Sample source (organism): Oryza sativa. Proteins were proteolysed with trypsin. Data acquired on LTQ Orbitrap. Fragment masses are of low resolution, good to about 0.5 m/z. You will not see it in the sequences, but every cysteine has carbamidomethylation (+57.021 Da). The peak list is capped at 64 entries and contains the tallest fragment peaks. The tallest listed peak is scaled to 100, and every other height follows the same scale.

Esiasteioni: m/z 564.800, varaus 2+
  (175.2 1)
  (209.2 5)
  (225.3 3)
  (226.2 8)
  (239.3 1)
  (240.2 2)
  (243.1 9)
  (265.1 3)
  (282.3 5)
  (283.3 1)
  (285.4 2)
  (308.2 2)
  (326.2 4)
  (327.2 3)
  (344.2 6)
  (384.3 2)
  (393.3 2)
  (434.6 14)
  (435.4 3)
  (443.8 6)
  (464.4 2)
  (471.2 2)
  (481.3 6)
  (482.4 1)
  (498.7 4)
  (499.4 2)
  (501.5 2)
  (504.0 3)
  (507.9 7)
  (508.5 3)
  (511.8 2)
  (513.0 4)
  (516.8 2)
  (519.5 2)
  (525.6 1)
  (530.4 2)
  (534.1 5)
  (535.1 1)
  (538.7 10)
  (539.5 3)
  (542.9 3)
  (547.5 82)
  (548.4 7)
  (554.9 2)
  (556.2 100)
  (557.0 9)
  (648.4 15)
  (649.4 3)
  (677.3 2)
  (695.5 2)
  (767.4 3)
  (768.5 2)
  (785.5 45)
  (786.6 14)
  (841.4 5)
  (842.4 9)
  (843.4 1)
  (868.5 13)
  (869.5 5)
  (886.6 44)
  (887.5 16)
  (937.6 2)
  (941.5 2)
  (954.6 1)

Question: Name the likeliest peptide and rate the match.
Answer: NKTHTLCVR (prob. 0.99)

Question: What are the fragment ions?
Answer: 225.3 b2-H2O+, 226.2 b2-NH3+, 243.1 b2+, 326.2 b3-H2O+, 344.2 b3+, 393.3 y6++, 443.8 y7++, 481.3 b4+, 482.4 b4+ isotope, 507.9 y8++, 547.5 y4+, 548.4 y4+ isotope, 556.2 p-H2O++, 648.4 y5+, 649.4 y5+ isotope, 767.4 y6-H2O+, 785.5 y6+, 786.6 y6+ isotope, 868.5 y7-H2O+, 886.6 y7+, 887.5 y7+ isotope, 937.6 b8-NH3+, 954.6 b8+